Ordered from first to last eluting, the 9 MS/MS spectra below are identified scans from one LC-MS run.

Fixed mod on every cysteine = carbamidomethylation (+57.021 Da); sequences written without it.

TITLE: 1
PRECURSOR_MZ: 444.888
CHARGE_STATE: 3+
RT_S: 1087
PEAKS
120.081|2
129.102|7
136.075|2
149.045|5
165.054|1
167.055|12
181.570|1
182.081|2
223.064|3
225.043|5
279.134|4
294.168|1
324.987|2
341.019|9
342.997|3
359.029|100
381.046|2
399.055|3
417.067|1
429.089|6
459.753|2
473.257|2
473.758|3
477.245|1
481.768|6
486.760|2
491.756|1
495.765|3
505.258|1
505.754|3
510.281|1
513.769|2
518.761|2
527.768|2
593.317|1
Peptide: RHLADRM[+15.9949]GTPY
Confidence: high
Also possible: none
PTMs: oxidation on M7
Molecular formula: C56H89N19O17S
Intensity explained: 8%
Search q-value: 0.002
Observed mass: 1331.642 Da
Identified fragments: 182.08 y1 | 279.13 y2 | 294.17 b2 | 593.32 b5 | 477.25 b8++ | 527.77 b9++ | 518.76 b9-H2O++ | 136.08 imm. Y

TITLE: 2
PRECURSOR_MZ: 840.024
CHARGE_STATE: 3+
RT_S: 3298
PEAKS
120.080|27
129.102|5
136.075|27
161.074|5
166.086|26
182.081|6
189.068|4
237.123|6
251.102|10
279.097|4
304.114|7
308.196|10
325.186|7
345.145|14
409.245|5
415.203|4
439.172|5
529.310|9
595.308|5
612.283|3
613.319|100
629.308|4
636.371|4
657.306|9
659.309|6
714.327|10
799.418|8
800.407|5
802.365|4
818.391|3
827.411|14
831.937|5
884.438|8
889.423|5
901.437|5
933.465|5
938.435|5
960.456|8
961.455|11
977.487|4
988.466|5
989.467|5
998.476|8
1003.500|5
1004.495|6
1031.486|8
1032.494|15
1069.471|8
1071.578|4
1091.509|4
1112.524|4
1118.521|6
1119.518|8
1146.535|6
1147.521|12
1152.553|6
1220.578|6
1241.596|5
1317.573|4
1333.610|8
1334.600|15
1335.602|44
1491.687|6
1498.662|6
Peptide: GNSRGGGAGLGNNQGSNM[+15.9949]GGGM[+15.9949]NFGAF
Confidence: high
Also possible: none
PTMs: oxidation on M18 and oxidation on M22
Molecular formula: C99H152N36O38S2
Intensity explained: 22%
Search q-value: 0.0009
Observed mass: 2517.050 Da
Identified fragments: 166.09 y1 | 237.12 y2 | 415.20 b4 | 657.31 b8 | 714.33 b9 | 827.41 b10 | 884.44 b11 | 998.48 b12 | 1112.52 b13 | 1498.66 b17 | 612.28 b14-NH3++ | 629.31 a8 | 799.42 a10 | 120.08 imm. F
Another precursor seems to contribute: GMGTSVERAAASTDYY/2 at m/z 839.87, with 182.08 y1 | 189.07 b2 | 345.15 y2 | 889.42 b9 | 960.46 b10 | 1031.49 b11 | 1118.52 b12 | 1334.60 b14

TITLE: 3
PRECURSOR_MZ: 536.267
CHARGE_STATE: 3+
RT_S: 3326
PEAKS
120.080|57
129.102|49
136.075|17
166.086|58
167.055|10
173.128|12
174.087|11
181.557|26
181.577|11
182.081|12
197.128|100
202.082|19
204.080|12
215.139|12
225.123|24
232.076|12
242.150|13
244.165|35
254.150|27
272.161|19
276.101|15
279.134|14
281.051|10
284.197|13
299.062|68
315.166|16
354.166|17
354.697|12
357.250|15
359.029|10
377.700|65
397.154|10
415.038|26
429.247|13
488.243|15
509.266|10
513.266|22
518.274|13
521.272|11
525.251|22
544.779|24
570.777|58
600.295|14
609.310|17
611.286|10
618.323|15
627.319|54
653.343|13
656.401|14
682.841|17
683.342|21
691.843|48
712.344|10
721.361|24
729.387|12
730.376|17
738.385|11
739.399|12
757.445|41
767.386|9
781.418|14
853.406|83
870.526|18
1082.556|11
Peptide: [-17.0265]-QLEIDRDTKKCAF
Confidence: very high
Also possible: none
PTMs: cyclisation to pyroglutamate on the N-terminus
Molecular formula: C69H111N19O23S
Intensity explained: 50%
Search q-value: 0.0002
Observed mass: 1605.779 Da
Identified fragments: 166.09 y1 | 397.15 y3 | 525.25 y4 | 653.34 y5 | 377.70 y6++ | 513.27 y8++ | 570.78 y9++ | 627.32 y10++ | 691.84 y11++ | 225.12 b2 | 354.17 b3 | 738.39 b6 | 853.41 b7 | 1082.56 b9 | 721.36 b12++ | 682.84 y11-H2O++ | 197.13 a2 | 204.08 int. CA-CO | 232.08 int. CA | 518.27 int. TKKC | 120.08 imm. F | 683.34 y11-H2O++ 13C

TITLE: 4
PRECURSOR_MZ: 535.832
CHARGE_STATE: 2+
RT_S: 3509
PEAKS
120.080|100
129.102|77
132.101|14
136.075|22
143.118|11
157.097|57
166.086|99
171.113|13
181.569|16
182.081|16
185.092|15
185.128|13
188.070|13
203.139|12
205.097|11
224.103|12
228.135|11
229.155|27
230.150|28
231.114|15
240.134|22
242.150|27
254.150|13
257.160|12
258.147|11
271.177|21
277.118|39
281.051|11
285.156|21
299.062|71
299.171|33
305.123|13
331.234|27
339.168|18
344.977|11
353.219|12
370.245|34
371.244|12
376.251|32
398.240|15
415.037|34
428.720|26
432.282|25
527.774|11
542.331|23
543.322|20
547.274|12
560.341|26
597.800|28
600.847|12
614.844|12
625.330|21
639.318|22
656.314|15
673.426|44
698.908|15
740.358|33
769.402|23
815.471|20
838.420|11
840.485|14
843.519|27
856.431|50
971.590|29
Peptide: VGAGIIQTKAL
Confidence: very high
Also possible: none
PTMs: none
Molecular formula: C48H87N13O14
Intensity explained: 31%
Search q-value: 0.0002
Observed mass: 1069.649 Da
Identified fragments: 132.10 y1 | 203.14 y2 | 331.23 y3 | 432.28 y4 | 560.34 y5 | 673.43 y6 | 971.59 y10 | 157.10 b2 | 228.14 b3 | 285.16 b4 | 398.24 b5 | 185.13 y2-H2O | 542.33 y5-H2O | 129.10 a2 | 257.16 a4 | 370.25 a5 | 242.15 int. AGI | 299.17 int. GAGI

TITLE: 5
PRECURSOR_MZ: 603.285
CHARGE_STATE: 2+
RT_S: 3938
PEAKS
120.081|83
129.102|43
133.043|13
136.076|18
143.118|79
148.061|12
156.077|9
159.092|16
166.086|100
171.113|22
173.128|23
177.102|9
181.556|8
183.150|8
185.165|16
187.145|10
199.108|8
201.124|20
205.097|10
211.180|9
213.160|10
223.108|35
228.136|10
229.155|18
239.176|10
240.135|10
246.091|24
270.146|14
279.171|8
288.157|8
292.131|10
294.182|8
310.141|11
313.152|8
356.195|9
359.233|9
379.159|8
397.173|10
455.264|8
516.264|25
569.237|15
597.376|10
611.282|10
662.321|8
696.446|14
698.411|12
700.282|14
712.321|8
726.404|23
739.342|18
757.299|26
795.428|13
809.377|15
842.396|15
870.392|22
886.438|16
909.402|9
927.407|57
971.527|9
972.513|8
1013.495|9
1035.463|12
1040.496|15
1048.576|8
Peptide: GISESHQMGIF
Confidence: very high
Also possible: none
PTMs: none
Molecular formula: C52H80N14O17S
Intensity explained: 39%
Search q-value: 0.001
Observed mass: 1204.555 Da
Identified fragments: 166.09 y1 | 279.17 y2 | 1035.46 y9 | 171.11 b2 | 611.28 b6 | 739.34 b7 | 870.39 b8 | 927.41 b9 | 1040.50 b10 | 240.14 b3-H2O | 909.40 b9-H2O | 143.12 a2 | 120.08 imm. F

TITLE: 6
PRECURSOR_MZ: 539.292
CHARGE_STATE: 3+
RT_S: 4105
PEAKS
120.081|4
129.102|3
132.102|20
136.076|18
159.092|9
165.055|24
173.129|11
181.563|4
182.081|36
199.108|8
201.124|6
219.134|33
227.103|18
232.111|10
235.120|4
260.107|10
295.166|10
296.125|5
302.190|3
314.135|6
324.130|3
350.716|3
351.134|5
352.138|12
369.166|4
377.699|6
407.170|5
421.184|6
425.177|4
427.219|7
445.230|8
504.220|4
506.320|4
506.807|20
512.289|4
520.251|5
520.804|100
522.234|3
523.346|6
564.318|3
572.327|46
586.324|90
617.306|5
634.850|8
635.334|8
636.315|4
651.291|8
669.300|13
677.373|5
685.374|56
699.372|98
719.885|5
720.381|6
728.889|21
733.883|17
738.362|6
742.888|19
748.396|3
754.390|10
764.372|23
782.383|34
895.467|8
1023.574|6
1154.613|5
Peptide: RLPRPPPPEMPESL
Confidence: high
Also possible: none
PTMs: none
Molecular formula: C72H118N20O20S
Intensity explained: 50%
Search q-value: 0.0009
Observed mass: 1614.854 Da
Identified fragments: 132.10 y1 | 219.13 y2 | 445.23 y4 | 523.35 b4 | 520.80 b9++ | 586.32 b10++ | 634.85 b11++ | 699.37 b12++ | 742.89 b13++ | 201.12 y2-H2O | 427.22 y4-H2O | 506.32 b4-NH3 | 302.19 b5-NH3++ | 350.72 b6-NH3++ | 1023.57 b9-NH3 | 512.29 b9-NH3++ | 1154.61 b10-NH3 | 733.88 b13-H2O++ | 199.11 int. PE-CO | 227.10 int. PE | 296.13 int. PES-H2O | 314.14 int. PES

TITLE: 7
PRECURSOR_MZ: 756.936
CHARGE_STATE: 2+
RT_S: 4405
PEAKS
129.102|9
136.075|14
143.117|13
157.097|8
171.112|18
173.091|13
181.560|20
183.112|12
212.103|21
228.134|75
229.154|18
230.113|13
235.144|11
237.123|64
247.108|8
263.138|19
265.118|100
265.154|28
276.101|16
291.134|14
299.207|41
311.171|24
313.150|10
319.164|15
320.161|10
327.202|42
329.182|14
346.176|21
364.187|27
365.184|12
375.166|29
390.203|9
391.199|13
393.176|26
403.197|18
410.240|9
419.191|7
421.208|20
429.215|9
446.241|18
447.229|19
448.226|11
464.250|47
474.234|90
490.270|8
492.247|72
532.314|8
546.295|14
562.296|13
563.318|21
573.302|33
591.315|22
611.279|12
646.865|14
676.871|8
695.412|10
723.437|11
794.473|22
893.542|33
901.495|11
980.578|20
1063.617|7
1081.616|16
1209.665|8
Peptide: AVEGPKLVVSTQTAL
Confidence: high
Also possible: none
PTMs: none
Molecular formula: C67H117N17O22
Intensity explained: 12%
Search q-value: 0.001
Observed mass: 1511.857 Da
Identified fragments: 171.11 b2 | 695.41 b7 | 794.47 b8 | 893.54 b9 | 980.58 b10 | 1081.62 b11 | 1209.67 b12 | 1063.62 b11-H2O | 532.31 b11-H2O++ | 646.87 b13-H2O++ | 143.12 a2

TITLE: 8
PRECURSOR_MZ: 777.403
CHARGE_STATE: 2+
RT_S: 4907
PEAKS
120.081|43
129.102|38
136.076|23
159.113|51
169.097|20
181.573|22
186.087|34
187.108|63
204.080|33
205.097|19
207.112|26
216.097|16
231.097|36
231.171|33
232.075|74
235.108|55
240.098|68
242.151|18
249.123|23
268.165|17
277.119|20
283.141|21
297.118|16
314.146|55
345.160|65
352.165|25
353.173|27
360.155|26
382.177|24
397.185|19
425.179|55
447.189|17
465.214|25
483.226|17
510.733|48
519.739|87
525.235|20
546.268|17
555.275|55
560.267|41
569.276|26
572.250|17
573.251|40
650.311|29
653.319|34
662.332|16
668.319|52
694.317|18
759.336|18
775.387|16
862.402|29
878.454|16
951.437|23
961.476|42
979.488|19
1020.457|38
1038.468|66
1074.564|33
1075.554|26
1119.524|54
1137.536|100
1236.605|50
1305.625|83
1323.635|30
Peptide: CAIVSHPADSVVSVL
Confidence: very high
Also possible: none
PTMs: only the fixed ones
Molecular formula: C67H112N18O22S
Intensity explained: 49%
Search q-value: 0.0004
Observed mass: 1552.791 Da
Identified fragments: 231.17 y2 | 232.08 b2 | 345.16 b3 | 668.32 b6 | 951.44 b9 | 1038.47 b10 | 519.74 b10++ | 1137.54 b11 | 569.28 b11++ | 1236.61 b12 | 1323.64 b13 | 650.31 b6-H2O | 1020.46 b10-H2O | 510.73 b10-H2O++ | 1119.52 b11-H2O | 560.27 b11-H2O++ | 1305.63 b13-H2O | 653.32 b13-H2O++ | 204.08 a2 | 159.11 int. VS-CO | 169.10 int. PA | 187.11 int. VS

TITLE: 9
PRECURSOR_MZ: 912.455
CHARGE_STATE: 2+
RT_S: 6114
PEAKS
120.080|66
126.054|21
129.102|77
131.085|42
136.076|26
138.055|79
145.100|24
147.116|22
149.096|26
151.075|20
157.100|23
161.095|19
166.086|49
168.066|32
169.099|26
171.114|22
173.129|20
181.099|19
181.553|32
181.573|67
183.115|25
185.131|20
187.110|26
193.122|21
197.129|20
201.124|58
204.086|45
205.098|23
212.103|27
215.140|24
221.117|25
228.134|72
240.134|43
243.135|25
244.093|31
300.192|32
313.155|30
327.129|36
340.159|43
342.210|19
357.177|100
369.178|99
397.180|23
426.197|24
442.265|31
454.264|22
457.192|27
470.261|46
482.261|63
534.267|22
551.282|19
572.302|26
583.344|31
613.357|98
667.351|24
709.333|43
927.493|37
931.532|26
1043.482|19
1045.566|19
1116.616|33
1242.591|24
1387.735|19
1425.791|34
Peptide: KNVIFEISPTEEVGDF
Confidence: high
Also possible: none
PTMs: none
Molecular formula: C83H126N18O28
Intensity explained: 8%
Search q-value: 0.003
Observed mass: 1822.895 Da
Identified fragments: 166.09 y1 | 342.21 b3 | 931.53 b8 | 1387.74 b12 | 120.08 imm. F

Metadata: Taxon: Homo sapiens. Protease: chymotrypsin. For these measurements the instrument was Orbitrap Eclipse and fragmentation was done by HCD.